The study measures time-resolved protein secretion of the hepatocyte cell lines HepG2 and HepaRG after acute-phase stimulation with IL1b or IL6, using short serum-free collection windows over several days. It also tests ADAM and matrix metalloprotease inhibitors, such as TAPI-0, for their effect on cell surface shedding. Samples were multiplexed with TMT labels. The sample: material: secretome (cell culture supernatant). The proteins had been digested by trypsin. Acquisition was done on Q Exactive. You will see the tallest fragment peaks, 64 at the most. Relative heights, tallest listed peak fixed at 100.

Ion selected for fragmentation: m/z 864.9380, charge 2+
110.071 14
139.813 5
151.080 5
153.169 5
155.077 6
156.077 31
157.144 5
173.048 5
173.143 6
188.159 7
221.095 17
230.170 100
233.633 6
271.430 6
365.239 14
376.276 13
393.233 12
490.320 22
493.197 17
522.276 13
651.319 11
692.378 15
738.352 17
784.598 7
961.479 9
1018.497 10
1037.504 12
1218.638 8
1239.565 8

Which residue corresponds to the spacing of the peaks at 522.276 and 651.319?
Difference 129.043, in line with glutamate (E) (residue mass 129.043).

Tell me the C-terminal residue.
K (lysine).

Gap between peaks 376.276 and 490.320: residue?
The interval measures 114.044 and matches asparagine (N), residue mass 114.043.

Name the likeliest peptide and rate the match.
[TMT6plex]-YEESLADSDNK[TMT6plex], almost certain, 99%

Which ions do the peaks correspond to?
230.170 -> whole tag | 365.239 -> a1 | 376.276 -> y1 | 393.233 -> b1 | 490.320 -> y2 | 522.276 -> b2 | 651.319 -> b3 | 692.378 -> y4 | 738.352 -> b4 | 1037.504 -> b7 | 1239.565 -> b9

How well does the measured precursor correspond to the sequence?
The m/z calculates to 864.9383, so the error is -0.3 ppm.